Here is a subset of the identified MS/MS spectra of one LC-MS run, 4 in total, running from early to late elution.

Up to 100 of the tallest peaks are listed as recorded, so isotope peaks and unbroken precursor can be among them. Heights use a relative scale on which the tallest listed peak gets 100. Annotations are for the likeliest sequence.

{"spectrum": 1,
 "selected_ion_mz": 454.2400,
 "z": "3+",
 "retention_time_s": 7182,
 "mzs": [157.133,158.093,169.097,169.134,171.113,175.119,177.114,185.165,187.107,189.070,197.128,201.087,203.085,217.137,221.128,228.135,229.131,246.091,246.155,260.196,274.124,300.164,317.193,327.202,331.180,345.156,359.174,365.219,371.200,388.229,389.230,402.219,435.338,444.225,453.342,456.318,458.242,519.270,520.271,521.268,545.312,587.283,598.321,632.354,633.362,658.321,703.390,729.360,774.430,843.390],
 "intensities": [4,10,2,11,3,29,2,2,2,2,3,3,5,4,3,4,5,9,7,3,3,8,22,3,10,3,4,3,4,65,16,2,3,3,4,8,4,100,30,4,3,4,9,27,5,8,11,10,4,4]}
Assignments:
m/z 175.119: y1
m/z 246.155: y2
m/z 317.193: y3
m/z 388.229: y4
m/z 519.270: y5
m/z 632.354: y6
m/z 703.390: y7
m/z 774.430: y8
m/z 189.070: b2
m/z 246.091: b3
m/z 359.174: b4
m/z 458.242: b5
m/z 587.283: b6
m/z 658.321: b7
m/z 729.360: b8
m/z 158.093: y1-NH3
m/z 229.131: y2-NH3
m/z 300.164: y3-NH3
m/z 371.200: y4-NH3
m/z 331.180: a4
m/z 171.113: internal-GL
m/z 201.087: internal-EA
m/z 203.085: internal-MA
m/z 228.135: internal-GGL
m/z 274.124: internal-MAA
m/z 327.202: internal-GGLV
m/z 345.156: internal-MAAA
m/z 389.230: y4 M+1
m/z 520.271: y5 M+1
m/z 633.362: y6 M+1
Suggested sequence: MGGLVEAAIMAAAR (99%)

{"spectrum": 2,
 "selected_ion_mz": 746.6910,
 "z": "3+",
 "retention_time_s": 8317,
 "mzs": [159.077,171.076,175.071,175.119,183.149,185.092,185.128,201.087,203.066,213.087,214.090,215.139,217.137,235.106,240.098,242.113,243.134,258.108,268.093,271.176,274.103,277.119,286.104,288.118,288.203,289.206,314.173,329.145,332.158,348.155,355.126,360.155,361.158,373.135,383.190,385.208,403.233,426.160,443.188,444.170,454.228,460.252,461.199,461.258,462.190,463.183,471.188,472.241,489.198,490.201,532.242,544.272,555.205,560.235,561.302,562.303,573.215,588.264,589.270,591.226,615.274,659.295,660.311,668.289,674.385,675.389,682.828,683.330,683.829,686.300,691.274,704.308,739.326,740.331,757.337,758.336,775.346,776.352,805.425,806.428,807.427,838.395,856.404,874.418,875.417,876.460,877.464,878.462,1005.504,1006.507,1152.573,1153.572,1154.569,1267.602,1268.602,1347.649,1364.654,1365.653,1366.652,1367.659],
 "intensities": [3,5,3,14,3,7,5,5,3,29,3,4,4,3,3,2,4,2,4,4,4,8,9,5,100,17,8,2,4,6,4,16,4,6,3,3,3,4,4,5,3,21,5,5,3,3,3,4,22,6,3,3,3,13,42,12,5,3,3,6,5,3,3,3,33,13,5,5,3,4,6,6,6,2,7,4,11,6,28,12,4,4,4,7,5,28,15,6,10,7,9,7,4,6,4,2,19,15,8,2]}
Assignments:
m/z 175.119: y1
m/z 288.203: y2
m/z 403.233: y3
m/z 460.252: y4
m/z 561.302: y5
m/z 674.385: y6
m/z 805.425: y7
m/z 876.460: y8
m/z 1005.504: y9
m/z 1152.573: y10
m/z 1267.602: y11
m/z 1364.654: y12
m/z 682.828: y12²⁺
m/z 203.066: b2
m/z 591.226: b6
m/z 704.308: b7
m/z 775.346: b8
m/z 874.418: b9
m/z 271.176: y2-NH3
m/z 544.272: y5-NH3
m/z 286.104: b3-H2O
m/z 373.135: b4-H2O
m/z 444.170: b5-H2O
m/z 573.215: b6-H2O
m/z 686.300: b7-H2O
m/z 757.337: b8-H2O
m/z 856.404: b9-H2O
m/z 175.071: a2
m/z 159.077: internal-SA
m/z 185.092: internal-PD-CO
m/z 185.128: internal-LA
m/z 201.087: internal-AE
m/z 213.087: internal-PD
m/z 215.139: internal-LT
m/z 243.134: internal-EL
m/z 274.103: internal-TGD
m/z 277.119: internal-FE
m/z 288.118: internal-SAE
m/z 314.173: internal-AEL
m/z 348.155: internal-FEA
m/z 360.155: internal-PDF
m/z 383.190: internal-AVPD
m/z 385.208: internal-AELA
m/z 463.183: internal-DFEA
m/z 489.198: internal-PDFE
m/z 560.235: internal-PDFEA
m/z 691.274: internal-PDFEAM
m/z 214.090: internal-PD M+1
m/z 289.206: y2 M+1
m/z 361.158: internal-PDF M+1
m/z 461.258: y4 M+1
m/z 490.201: internal-PDFE M+1
m/z 562.303: y5 M+1
m/z 675.389: y6 M+1
m/z 683.330: y12²⁺ M+1
m/z 683.829: y12²⁺ M+2
m/z 758.336: b8-H2O M+1
m/z 776.352: b8 M+1
m/z 806.428: y7 M+1
m/z 807.427: y7 M+2
m/z 875.417: b9 M+1
m/z 877.464: y8 M+1
m/z 878.462: y8 M+2
m/z 1006.507: y9 M+1
m/z 1153.572: y10 M+1
m/z 1154.569: y10 M+2
m/z 1268.602: y11 M+1
m/z 1365.653: y12 M+1
m/z 1366.652: y12 M+2
m/z 1367.659: y12 M+3
Suggested sequence: DSTSAELAVPDFEAMLTGDIR (99%)

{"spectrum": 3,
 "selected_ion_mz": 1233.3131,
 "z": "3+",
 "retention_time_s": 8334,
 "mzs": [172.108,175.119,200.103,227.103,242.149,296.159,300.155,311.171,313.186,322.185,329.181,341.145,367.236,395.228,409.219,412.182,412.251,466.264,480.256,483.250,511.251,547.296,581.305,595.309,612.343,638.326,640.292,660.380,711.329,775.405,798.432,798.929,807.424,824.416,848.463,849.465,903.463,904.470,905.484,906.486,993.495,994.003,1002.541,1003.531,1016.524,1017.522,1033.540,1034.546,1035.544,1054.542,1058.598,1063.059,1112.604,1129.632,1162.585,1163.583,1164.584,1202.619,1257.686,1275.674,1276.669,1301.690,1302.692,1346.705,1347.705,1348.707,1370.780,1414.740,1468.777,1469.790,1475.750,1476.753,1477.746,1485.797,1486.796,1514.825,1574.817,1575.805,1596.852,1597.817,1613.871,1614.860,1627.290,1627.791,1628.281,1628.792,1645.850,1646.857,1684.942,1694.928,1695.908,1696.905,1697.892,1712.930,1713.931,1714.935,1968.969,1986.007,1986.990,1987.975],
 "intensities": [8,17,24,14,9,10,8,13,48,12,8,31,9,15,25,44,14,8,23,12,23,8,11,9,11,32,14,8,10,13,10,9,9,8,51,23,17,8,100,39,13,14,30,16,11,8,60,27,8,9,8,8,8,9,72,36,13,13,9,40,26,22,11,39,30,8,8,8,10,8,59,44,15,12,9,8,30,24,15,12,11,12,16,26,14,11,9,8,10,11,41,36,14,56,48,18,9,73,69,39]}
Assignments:
m/z 175.119: y1
m/z 322.185: y2
m/z 409.219: y3
m/z 480.256: y4
m/z 581.305: y5
m/z 638.326: y6
m/z 848.463: y8
m/z 905.484: y9
m/z 1033.540: y10
m/z 1162.585: y11
m/z 1275.674: y12
m/z 1346.705: y13
m/z 1475.750: y14
m/z 1574.817: y15
m/z 1645.850: y16
m/z 1986.007: y19
m/z 993.495: y19²⁺
m/z 200.103: b2
m/z 313.186: b3
m/z 412.251: b4
m/z 612.343: b6
m/z 1058.598: b10
m/z 1129.632: b11
m/z 1257.686: b12
m/z 1370.780: b13
m/z 1485.797: b14
m/z 1613.871: b15
m/z 807.424: b15²⁺
m/z 1712.930: b16
m/z 1016.524: y10-NH3
m/z 1968.969: y19-NH3
m/z 296.159: b3-NH3
m/z 395.228: b4-NH3
m/z 466.264: b5-NH3
m/z 595.309: b6-NH3
m/z 1112.604: b11-NH3
m/z 1468.777: b14-NH3
m/z 1596.852: b15-NH3
m/z 798.432: b15-H2O²⁺
m/z 1694.928: b16-H2O
m/z 1695.908: b16-NH3
m/z 172.108: a2
m/z 1684.942: a16
m/z 227.103: internal-PE
m/z 242.149: internal-QI
m/z 300.155: internal-VAE
m/z 341.145: internal-PEN
m/z 412.182: internal-PENA
m/z 511.251: internal-PENAV
m/z 547.296: internal-PHLAQ
m/z 640.292: internal-PENAVE
m/z 660.380: internal-PHLAQI
m/z 798.929: b15-H2O²⁺ M+1
m/z 849.465: y8 M+1
m/z 906.486: y9 M+1
m/z 994.003: y19²⁺ M+1
m/z 1017.522: y10-NH3 M+1
m/z 1034.546: y10 M+1
m/z 1035.544: y10 M+2
m/z 1163.583: y11 M+1
m/z 1164.584: y11 M+2
m/z 1276.669: y12 M+1
m/z 1347.705: y13 M+1
m/z 1348.707: y13 M+2
m/z 1469.790: b14-NH3 M+1
m/z 1476.753: y14 M+1
m/z 1477.746: y14 M+2
m/z 1486.796: b14 M+1
m/z 1646.857: y16 M+1
m/z 1696.905: b16-NH3 M+1
m/z 1713.931: b16 M+1
m/z 1714.935: b16 M+2
Suggested sequence: QALVAEVPHLAQIDQVPENAVEALEQGPLGTASFR (99%)

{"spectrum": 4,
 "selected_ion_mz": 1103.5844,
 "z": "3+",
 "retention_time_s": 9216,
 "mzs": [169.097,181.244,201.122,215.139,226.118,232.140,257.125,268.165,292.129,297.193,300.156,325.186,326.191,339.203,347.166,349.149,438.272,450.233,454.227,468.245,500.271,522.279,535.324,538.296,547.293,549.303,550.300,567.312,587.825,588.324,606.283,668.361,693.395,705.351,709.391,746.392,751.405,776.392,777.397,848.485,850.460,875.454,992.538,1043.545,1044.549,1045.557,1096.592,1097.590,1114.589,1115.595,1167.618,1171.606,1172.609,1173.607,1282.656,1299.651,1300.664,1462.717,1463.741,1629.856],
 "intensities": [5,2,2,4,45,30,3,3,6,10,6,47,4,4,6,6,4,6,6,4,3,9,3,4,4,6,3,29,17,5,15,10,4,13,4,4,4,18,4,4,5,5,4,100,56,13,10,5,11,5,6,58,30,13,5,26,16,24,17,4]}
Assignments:
m/z 232.140: y2
m/z 347.166: y3
m/z 606.283: y6
m/z 705.351: y7
m/z 776.392: y8
m/z 875.454: y9
m/z 1043.545: y11
m/z 522.279: y11²⁺
m/z 1114.589: y12
m/z 1171.606: y13
m/z 1299.651: y14
m/z 1462.717: y15
m/z 468.245: b4
m/z 567.312: b5
m/z 848.485: b8
m/z 992.538: b10
m/z 450.233: b4-H2O
m/z 549.303: b5-H2O
m/z 215.139: a2
m/z 169.097: internal-AP
m/z 201.122: internal-TV
m/z 226.118: internal-PQ
m/z 257.125: internal-QGA
m/z 268.165: internal-PAV
m/z 292.129: internal-YQ
m/z 300.156: internal-GLE
m/z 325.186: internal-PQV
m/z 339.203: internal-IPQ
m/z 349.149: internal-YQG
m/z 438.272: internal-IPQV
m/z 535.324: internal-PQVPL
m/z 326.191: internal-PQV M+1
m/z 777.397: y8 M+1
m/z 1044.549: y11 M+1
m/z 1045.557: y11 M+2
m/z 1115.595: y12 M+1
m/z 1172.609: y13 M+1
m/z 1173.607: y13 M+2
m/z 1300.664: y14 M+1
Suggested sequence: EIPQVPLASGLETVLDALYQGAPAVAVTSADGR (90%)

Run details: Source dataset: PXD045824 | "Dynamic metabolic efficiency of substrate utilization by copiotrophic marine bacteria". The study covers Alteromonas macleodii and Ruegeria pomeroyi DSS-3. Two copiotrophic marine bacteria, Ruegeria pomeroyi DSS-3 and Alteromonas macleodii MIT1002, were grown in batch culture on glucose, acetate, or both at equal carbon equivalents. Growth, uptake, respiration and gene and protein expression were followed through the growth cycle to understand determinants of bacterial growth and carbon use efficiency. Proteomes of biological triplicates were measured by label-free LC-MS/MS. The sample: strain: DSS-3; material: cells; medium: acetate. Enzyme used for proteolysis: trypsin. The instrument used was Orbitrap Fusion.